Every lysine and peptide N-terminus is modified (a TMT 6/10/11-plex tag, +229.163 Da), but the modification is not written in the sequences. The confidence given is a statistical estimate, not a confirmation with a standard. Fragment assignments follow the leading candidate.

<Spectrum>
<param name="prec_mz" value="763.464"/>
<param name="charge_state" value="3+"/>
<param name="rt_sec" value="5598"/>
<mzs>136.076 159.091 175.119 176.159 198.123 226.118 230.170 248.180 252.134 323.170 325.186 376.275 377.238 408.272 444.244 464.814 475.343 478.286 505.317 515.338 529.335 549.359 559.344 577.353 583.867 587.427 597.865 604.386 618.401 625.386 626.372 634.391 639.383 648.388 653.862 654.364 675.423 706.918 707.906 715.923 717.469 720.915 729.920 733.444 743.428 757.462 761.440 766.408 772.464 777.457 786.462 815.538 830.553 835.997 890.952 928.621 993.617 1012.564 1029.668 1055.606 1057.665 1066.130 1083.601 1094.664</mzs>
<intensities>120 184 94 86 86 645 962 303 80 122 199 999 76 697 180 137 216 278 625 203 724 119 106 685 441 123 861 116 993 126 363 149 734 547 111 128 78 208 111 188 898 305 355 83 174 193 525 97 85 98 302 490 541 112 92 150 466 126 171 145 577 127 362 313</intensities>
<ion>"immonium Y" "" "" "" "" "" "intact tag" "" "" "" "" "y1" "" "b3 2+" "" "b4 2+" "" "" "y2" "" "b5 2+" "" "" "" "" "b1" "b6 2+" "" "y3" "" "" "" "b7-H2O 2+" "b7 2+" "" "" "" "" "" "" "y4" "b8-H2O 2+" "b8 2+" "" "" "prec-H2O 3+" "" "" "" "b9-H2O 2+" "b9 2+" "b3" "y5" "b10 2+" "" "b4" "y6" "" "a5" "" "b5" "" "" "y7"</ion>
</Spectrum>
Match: KLDLEHTYLVLEK - firm, 99%
Chemical formula: C98[13C]12H181N20[15N]3O28
Calculated mass: 2287.3760 Da
Intensity explained: 63%
Cleavages seen: 11 of 12
Observed mass: 2287.370 Da

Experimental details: The sample was obtained from Drosophila melanogaster. Enzyme: trypsin. Which instrument and fragmentation? Orbitrap Fusion and HCD.